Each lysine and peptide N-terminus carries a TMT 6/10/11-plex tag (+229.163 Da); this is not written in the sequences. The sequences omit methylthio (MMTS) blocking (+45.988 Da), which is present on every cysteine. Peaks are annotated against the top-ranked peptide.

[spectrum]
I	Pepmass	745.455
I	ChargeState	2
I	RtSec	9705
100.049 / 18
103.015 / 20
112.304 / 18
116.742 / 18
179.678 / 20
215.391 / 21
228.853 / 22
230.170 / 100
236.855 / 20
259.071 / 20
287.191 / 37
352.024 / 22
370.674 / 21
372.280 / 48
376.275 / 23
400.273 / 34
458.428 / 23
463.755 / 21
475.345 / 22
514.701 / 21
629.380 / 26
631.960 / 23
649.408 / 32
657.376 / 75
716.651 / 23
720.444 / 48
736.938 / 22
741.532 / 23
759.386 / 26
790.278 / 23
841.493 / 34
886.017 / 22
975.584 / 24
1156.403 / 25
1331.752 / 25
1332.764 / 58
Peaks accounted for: 230.17 is cleaved tag, 287.19 is b1+, 372.28 is a2+, 376.28 is y1+, 400.27 is b2+, 475.35 is y2+, 629.38 is a4+, 649.41 is y4+, 657.38 is b4+, 720.44 is y5+, 736.94 is prec-NH3++, 841.49 is b6+
Candidates, best first:
1. GIQEIASSVK, secure
PTMs: only the fixed ones
Chemical formula: C60[13C]8H118N14[15N]2O20
Calculated monoisotopic mass: 1488.8917 Da
Intensity explained: 48%
Cleavages seen: 7 of 9
Observed mass: 1488.895 Da
Stretches of unproven order: Q3-E4

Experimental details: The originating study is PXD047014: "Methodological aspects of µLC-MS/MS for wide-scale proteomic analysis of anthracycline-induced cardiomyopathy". Material from Oryctolagus cuniculus was analysed. The study tests whether microflow LC-MS/MS can replace nanoflow LC-MS/MS for deep TMT-based proteomics, applied to rabbit left ventricular myocardium from severe daunorubicin-induced cardiomyopathy. Three daunorubicin-treated and three saline control rabbits were TMT-labelled, pooled, and analysed after 1D or 2D (high-pH fractionation) separation. Experimental condition: strain: New Zealand White; material: left ventricular myocardium; tmt channels: daunorubicin-treated and saline control, 3 animals each. The protease here was trypsin. For these measurements the instrument was Q Exactive and fragmentation was done by HCD.